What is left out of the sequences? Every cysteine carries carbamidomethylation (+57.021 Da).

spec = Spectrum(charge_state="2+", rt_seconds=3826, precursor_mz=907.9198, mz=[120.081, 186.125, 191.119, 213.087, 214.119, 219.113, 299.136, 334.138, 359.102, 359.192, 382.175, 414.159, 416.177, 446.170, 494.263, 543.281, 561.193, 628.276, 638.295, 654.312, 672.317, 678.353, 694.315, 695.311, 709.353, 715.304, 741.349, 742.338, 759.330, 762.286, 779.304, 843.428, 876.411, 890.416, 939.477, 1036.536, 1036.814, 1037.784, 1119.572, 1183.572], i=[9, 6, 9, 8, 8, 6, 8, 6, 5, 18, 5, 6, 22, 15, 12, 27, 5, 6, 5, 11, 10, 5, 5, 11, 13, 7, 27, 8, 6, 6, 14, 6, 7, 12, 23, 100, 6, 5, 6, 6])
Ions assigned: 120.081: Imm-F | 191.119: a2 | 213.087: DP internal | 219.113: b2 | 299.136: PSN internal | 334.138: b3 | 359.192: y3 | 414.159: DPSN internal | 446.170: PSNM(ox) internal | 494.263: PPGIE internal | 543.281: y5 | 654.312: y6-H2O | 672.317: y6 | 709.353: y14-CH4SO²⁺ | 715.304: b7-CH4SO | 741.349: y14²⁺ | 762.286: b7-NH3 | 779.304: b7 | 939.477: y9 | 1036.536: y10 | 1119.572: y11-CH4SO | 1183.572: y11
Candidate: AFDPSNM(ox)PPGIEPSPDK
Probability: 99%
Modifications: oxidation on M7; Formula: C79H119N19O28S; Mass error: +3.2 ppm; Intensity explained: 72%; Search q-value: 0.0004; Measured neutral mass: 1813.825 Da; Specificity: one end was not made by the enzyme

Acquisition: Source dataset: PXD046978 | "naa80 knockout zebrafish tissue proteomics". Biological source: Danio rerio. Tissue lysis in NP-40 buffer, reduction/alkylation, protein aggregation capture on magnetic beads, trypsin/LysC digestion, C18 desalting; nanoLC 50 cm C18, 195 min gradient, Orbitrap Exploris 480 DDA Top15 HCD. Conditions of this sample: material: gut; genotype: wild type. Digest: trypsin. Instrument = Orbitrap Exploris 480; fragmentation = HCD.